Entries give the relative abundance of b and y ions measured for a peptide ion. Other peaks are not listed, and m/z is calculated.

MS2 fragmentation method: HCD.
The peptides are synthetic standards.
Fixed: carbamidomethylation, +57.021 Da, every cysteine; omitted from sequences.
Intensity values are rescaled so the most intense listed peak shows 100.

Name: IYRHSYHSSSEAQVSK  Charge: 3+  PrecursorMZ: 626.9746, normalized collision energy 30
147.1128	26	y(1)
234.1448	37	y(2)
333.2133	15	y(3)
479.2381	44	b(7) 2+
522.7542	33	b(8) 2+
530.2569	31	y(10) 2+
532.3090	8	y(5)
570.3147	6	b(4)
674.3074	25	b(11) 2+
709.8260	39	b(12) 2+
748.3835	17	y(7)
773.8553	100	b(13) 2+
820.4100	44	b(6)
823.3895	24	b(14) 2+
835.4156	32	y(8)
866.9055	8	b(15) 2+
922.4476	54	y(9)
957.4689	6	b(7)

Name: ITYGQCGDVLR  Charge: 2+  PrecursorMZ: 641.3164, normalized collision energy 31
175.1190	17	y(1)
215.1390	27	b(2)
288.2030	8	y(2)
387.2714	17	y(3)
424.2082	6	y(7) 2+
435.2238	1	b(4)
452.7189	4	y(8) 2+
502.2984	5	y(4)
534.2505	23	y(9) 2+
559.3198	29	y(5)
563.2824	1	b(5)
584.7744	5	y(10) 2+
719.3505	58	y(6)
847.4091	20	y(7)
904.4305	100	y(8)
1067.4939	76	y(9)
1168.5415	23	y(10)

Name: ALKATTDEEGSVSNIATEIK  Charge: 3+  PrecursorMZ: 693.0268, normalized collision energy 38
147.1128	46	y(1)
185.1284	27	b(2)
260.1969	47	y(2)
313.2234	7	b(3)
384.2605	20	b(4)
389.2395	15	y(3)
485.3082	11	b(5)
490.2871	54	y(4)
561.3243	80	y(5)
674.4083	28	y(6)
701.3828	29	b(7)
788.4512	21	y(7)
830.4254	34	b(8)
875.4833	100	y(8)
959.4680	10	b(9)
974.5517	15	y(9)
1016.4895	10	b(10)
1103.5215	14	b(11)
1118.6052	12	y(11)

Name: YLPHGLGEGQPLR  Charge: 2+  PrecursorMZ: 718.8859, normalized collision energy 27
175.1190	1	y(1)
277.1547	4	b(2)
374.2074	1	b(3)
385.2558	2	y(3)
511.2664	3	b(4)
513.3143	1	y(4)
532.2858	11	y(10) 2+
568.2878	1	b(5)
570.3358	3	y(5)
580.8122	100	y(11) 2+
637.3542	4	y(12) 2+
681.3719	2	b(6)
699.3784	1	y(6)
738.3933	1	b(7)
756.3999	8	y(7)
867.4359	1	b(8)
869.4839	4	y(8)
926.5054	17	y(9)
1052.5160	1	b(10)
1063.5643	5	y(10)
1160.6171	10	y(11)
1262.6528	1	b(12)

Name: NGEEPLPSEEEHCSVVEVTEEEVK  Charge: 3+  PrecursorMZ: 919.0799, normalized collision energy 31
147.1128	12	y(1)
172.0717	44	b(2)
246.1812	14	y(2)
301.1143	64	b(3)
375.2238	6	y(3)
430.1569	15	b(4)
504.2664	13	y(4)
527.2096	3	b(5)
633.3090	8	y(5)
640.2937	6	b(6)
734.3567	23	y(6)
772.8667	5	y(13) 2+
833.4251	13	y(7)
837.3880	5	y(14) 2+
901.9093	4	y(15) 2+
962.4677	15	y(8)
966.4306	7	y(16) 2+
1009.9466	6	y(17) 2+
1058.4730	100	y(18) 2+
1061.5361	17	y(9)
1115.0150	9	y(19) 2+
1160.6045	6	y(10)
1163.5414	39	y(20) 2+
1247.6366	13	y(11)
1407.6672	11	y(12)
1544.7261	12	y(13)
1673.7687	3	y(14)

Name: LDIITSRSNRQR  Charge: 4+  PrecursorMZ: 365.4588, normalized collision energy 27
175.1190	18	y(1)
229.1183	7	b(2)
303.1775	4	y(2)
335.5163	2	y(8) 3+
373.2110	17	y(9) 3+
400.2372	2	b(7) 2+
410.9057	53	y(10) 3+
449.2480	100	y(11) 3+
452.2470	4	y(7) 2+
502.7708	14	y(8) 2+
559.3129	24	y(9) 2+

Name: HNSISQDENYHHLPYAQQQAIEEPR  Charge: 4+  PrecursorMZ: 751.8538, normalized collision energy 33
175.1190	8	y(1)
252.1091	40	b(2)
272.1717	90	y(2)
322.1741	4	y(5) 2+
339.1411	9	b(3)
391.6750	1	b(7) 2+
401.2143	24	y(3)
421.7220	2	y(7) 2+
452.2252	11	b(4)
488.2080	3	b(12) 3+
525.9027	9	b(13) 3+
530.2569	64	y(4)
539.2573	4	b(5)
558.2536	11	b(14) 3+
612.6080	17	b(15) 3+
636.2871	14	b(16) 3+
643.3409	70	y(5)
663.2789	15	b(11) 2+
666.8307	2	y(11) 2+
667.3158	5	b(6)
678.9733	19	b(17) 3+
714.3781	100	y(6)
721.6595	13	b(18) 3+
731.8083	59	b(12) 2+
764.3456	5	b(19) 3+
771.8992	5	y(13) 2+
782.3428	12	b(7)
788.0247	4	b(20) 3+
788.3504	68	b(13) 2+
836.8768	7	b(14) 2+
842.4366	50	y(7)
908.9581	4	y(15) 2+
911.3854	4	b(8)
918.4084	19	b(15) 2+
953.9270	24	b(16) 2+
956.4496	2	y(24) 3+
970.4952	24	y(8)
1017.9563	17	b(17) 2+
1025.4282	5	b(9)
1081.9856	7	b(18) 2+
1098.5538	3	y(9)
1169.5909	3	y(10)
1188.4916	7	b(10)
1325.5505	13	b(11)
1462.6094	4	b(12)
1575.6935	6	b(13)

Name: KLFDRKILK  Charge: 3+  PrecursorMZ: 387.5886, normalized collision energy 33
147.1128	100	y(1)
242.1863	20	b(2)
260.1969	43	y(2)
329.2421	13	y(5) 2+
330.6950	10	b(5) 2+
386.7556	7	y(6) 2+
394.7425	3	b(6) 2+
451.2845	28	b(7) 2+
460.2898	65	y(7) 2+
501.3759	4	y(4)
504.2816	5	b(4)
507.8266	30	b(8) 2+
516.8318	98	y(8) 2+
657.4770	10	y(5)
660.3828	95	b(5)
772.5040	34	y(6)
788.4777	4	b(6)
901.5618	8	b(7)
919.5724	23	y(7)

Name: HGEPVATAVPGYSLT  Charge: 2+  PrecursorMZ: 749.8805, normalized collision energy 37
120.0655	4	y(1)
195.0876	22	b(2)
233.1496	12	y(2)
320.1816	2	y(3)
324.1302	54	b(3)
346.6718	3	b(7) 2+
480.2509	5	b(10) 2+
483.2449	2	y(4)
520.2514	23	b(5)
591.2885	24	b(6)
637.3192	44	y(6)
690.3513	2	b(14) 2+
692.3362	18	b(7)
736.3876	5	y(7)
763.3734	79	b(8)
862.4418	100	b(9)
1016.5160	10	b(11)
1179.5793	3	b(12)
1266.6113	2	b(13)

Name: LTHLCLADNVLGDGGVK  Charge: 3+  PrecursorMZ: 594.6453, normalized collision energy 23
147.1128	1	y(1)
323.1819	10	y(7) 2+
360.2242	3	y(4)
372.7162	3	y(8) 2+
405.2206	3	b(7) 2+
429.7376	2	y(9) 2+
462.7340	5	b(8) 2+
465.2820	1	b(4)
475.2511	5	y(5)
519.7555	35	b(9) 2+
532.2725	68	y(6)
569.2897	43	b(10) 2+
625.3126	2	b(5)
625.8317	3	b(11) 2+
645.3566	100	y(7)
738.3967	4	b(6)
744.4250	6	y(8)
809.4338	5	b(7)
858.4680	3	y(9)
924.4608	9	b(8)
973.4949	6	y(10)
1038.5037	41	b(9)
1137.5721	18	b(10)

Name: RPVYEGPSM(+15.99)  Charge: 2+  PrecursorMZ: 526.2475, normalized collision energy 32
166.0532	55	y(1)
253.0853	11	y(2)
254.1611	6	b(2)
323.1714	3	b(5) 2+
350.1380	24	y(3)
351.6821	6	b(6) 2+
353.2296	18	b(3)
400.2085	2	b(7) 2+
407.1595	20	y(4)
443.7245	1	b(8) 2+
516.2929	16	b(4)
536.2021	2	y(5)
645.3355	38	b(5)
699.2654	3	y(6)
702.3569	100	b(6)
799.4097	3	b(7)
886.4418	41	b(8)

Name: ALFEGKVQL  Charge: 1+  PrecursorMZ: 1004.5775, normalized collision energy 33
185.1284	32	b(2)
260.1605	9	y(2)
332.1969	48	b(3)
359.2289	4	y(3)
461.2395	30	b(4)
487.3239	15	y(4)
518.2609	18	b(5)
544.3453	22	y(5)
646.3559	27	b(6)
673.3879	6	y(6)
745.4243	100	b(7)
820.4564	7	y(7)
873.4828	18	b(8)

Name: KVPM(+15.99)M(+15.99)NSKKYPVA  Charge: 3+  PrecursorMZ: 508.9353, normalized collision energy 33
189.1234	3	y(2)
228.1707	18	b(2)
236.6330	1	b(4) 2+
286.1761	33	y(3)
325.2234	1	b(3)
410.6882	1	b(7) 2+
449.2395	8	y(4)
472.2588	2	b(4)
474.7357	7	b(8) 2+
527.2735	2	y(9) 2+
538.7832	1	b(9) 2+
577.3344	3	y(5)
600.7912	5	y(10) 2+
619.2942	1	b(5)
620.3149	8	b(10) 2+
649.3176	100	y(11) 2+
668.8412	1	b(11) 2+
698.8518	7	y(12) 2+
705.4294	2	y(6)
718.3754	2	b(12) 2+
792.4614	2	y(7)
906.5043	2	y(8)
948.4641	9	b(8)
1053.5398	2	y(9)

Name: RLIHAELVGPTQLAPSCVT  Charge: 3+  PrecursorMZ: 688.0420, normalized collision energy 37
110.0706	12	immonium H
120.0655	16	y(1)
219.1339	11	y(2)
260.6714	8	b(4) 2+
270.1924	2	b(2)
296.1899	7	b(5) 2+
360.7112	51	b(6) 2+
379.1646	5	y(3)
383.2765	13	b(3)
417.2532	41	b(7) 2+
466.7874	13	b(8) 2+
495.2982	44	b(9) 2+
520.3354	16	b(4)
543.8246	6	b(10) 2+
563.2494	30	y(5)
591.3726	11	b(5)
594.3484	32	b(11) 2+
634.2865	5	y(6)
658.3777	70	b(12) 2+
714.9197	33	b(13) 2+
720.4152	34	b(6)
750.4383	9	b(14) 2+
833.4992	37	b(7)
932.5676	100	b(8)
989.5891	55	b(9)
1187.6896	8	b(11)
1315.7480	9	b(12)
1428.8322	2	b(13)
1499.8693	9	b(14)